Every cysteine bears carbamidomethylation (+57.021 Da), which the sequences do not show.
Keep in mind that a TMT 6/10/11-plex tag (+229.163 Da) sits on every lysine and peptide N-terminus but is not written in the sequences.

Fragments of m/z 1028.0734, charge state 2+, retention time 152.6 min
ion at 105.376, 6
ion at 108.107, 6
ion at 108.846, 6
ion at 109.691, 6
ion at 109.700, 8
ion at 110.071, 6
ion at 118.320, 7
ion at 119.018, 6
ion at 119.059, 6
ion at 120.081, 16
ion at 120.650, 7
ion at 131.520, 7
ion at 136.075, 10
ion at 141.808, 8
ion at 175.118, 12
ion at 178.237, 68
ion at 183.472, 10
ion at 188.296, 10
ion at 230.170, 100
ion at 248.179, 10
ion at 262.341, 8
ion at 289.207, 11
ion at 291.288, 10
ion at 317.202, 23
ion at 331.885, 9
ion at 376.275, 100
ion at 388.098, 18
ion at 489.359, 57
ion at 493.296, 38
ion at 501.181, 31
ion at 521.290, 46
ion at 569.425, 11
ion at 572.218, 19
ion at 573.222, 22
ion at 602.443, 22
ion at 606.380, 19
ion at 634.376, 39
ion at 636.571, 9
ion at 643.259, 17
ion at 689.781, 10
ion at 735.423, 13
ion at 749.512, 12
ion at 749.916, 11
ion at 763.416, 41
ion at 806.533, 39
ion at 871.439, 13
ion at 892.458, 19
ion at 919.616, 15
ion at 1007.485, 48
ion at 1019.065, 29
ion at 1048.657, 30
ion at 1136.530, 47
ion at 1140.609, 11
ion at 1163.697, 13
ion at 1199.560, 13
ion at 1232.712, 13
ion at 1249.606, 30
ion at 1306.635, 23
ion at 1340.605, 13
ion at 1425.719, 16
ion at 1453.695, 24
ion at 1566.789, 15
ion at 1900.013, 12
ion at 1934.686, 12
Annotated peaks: 120.081 [immonium F], 230.170 [whole tag], 289.207 [a1], 317.202 [b1], 376.275 [y1], 489.359 [y2], 493.296 [a3], 521.290 [b3], 602.443 [y3], 606.380 [a4], 634.376 [b4], 735.423 [a5], 749.512 [y4], 763.416 [b5], 806.533 [y5], 892.458 [b6], 919.616 [y6], 1007.485 [b7], 1019.065 [prec-H2O 2+], 1048.657 [y7], 1136.530 [b8], 1163.697 [y8], 1249.606 [b9], 1306.635 [b10], 1453.695 [b11], 1566.789 [b12]
Potential peptides: {"SGFIEEDELGFILK": 0.99}
Cleavages seen: 12 of 13

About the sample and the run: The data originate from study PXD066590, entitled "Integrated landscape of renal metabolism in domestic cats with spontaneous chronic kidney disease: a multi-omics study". Sample origin: Felis catus. Experimental condition: material: kidney cortex. The protease used was trypsin. What were the spectra measured on? Orbitrap Fusion Lumos.